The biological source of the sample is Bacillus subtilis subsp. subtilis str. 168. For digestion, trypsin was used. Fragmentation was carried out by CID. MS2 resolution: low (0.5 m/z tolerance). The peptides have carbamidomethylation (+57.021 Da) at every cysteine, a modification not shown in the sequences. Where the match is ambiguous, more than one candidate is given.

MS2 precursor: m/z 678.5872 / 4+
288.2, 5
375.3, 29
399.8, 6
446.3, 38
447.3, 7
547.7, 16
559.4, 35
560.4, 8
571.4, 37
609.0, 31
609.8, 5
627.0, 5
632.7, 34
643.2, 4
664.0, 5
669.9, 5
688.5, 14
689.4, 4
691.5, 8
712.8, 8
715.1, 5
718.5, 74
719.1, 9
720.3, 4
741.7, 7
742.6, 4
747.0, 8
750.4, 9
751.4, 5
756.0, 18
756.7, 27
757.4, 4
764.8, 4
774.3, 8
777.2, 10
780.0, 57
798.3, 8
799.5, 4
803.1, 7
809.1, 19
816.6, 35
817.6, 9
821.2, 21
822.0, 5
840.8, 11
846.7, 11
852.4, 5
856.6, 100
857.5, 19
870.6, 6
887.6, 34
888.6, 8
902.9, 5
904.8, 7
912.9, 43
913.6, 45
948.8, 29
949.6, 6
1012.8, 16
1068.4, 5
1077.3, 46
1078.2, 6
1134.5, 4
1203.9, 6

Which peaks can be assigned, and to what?
288.2  y2
375.3  y3
446.3  y4
559.4  y5
688.5  y6
816.6  y7
887.6  y8
691.5  b12²⁺
821.2  b14²⁺
547.7  b14³⁺
856.6  b15²⁺
571.4  b15³⁺
912.9  b16²⁺
609.0  b16³⁺
948.8  b17²⁺
632.7  b17³⁺
1012.8  b18²⁺
1077.3  b19²⁺
718.5  b19³⁺
780.0  b21³⁺
809.1  b22³⁺
846.7  b23³⁺
447.3  y4 isotope
560.4  y5 isotope
689.4  y6 isotope
817.6  y7 isotope
888.6  y8 isotope

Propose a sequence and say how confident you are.
1) MVMKKESFSPSEMQAIAQELASLR [confident]

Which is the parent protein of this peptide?
UPF0435 protein YfkK (yfkK, O35019), residues 47 to 70.